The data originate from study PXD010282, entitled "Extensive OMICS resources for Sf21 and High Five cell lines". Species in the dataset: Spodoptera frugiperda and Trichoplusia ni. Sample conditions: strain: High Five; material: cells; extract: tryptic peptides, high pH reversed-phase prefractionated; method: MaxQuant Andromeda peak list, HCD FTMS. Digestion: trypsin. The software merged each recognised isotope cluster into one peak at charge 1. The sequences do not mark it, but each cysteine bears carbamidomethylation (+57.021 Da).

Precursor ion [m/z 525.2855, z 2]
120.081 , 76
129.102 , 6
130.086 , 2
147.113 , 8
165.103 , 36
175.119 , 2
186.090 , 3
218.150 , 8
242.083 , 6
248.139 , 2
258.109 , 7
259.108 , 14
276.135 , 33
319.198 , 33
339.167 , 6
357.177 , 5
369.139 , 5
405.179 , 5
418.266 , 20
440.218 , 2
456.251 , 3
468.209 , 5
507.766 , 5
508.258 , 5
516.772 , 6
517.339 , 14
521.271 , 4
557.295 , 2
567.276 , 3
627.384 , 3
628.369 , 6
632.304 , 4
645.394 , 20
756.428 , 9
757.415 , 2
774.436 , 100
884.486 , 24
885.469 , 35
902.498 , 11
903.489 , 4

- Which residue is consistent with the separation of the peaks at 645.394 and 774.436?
  Subtraction gives 129.042, which matches the residue mass of glutamate (E) (129.043).

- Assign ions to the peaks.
  Imm-F (120.081); y1-H2O (129.102); y1-NH3 (130.086); y1 (147.113); y2 (218.150); a2 (248.139); internal QE (258.109); b2-NH3 (259.108); b2 (276.135); y3 (319.198); internal EQV-H2O (339.167); internal EQV (357.177); b3 (405.179); y4 (418.266); precursor-NH3^2 (516.772); y5 (517.339); y6-H2O (627.384); y6-NH3 (628.369); b5 (632.304); y6 (645.394); y7-H2O (756.428); y7-NH3 (757.415); y7 (774.436); y8-H2O (884.486); y8-NH3 (885.469); y8 (902.498)

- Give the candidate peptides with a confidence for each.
  FQEQVVTAK
Estimated probability: 99%

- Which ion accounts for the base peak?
  Peak m/z 774.436 -> y7: the last 7 residues (EQVVTAK), charge 1+.

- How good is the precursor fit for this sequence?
  By calculation the m/z is 525.2849, which means an error of +1.1 ppm.

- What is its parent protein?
  non-specific serine/threonine protein kinase (LOC118272441, A0A2H1WXW3, Spodoptera frugiperda), residues 277 to 285 (not unique: other genes encoding it, 1).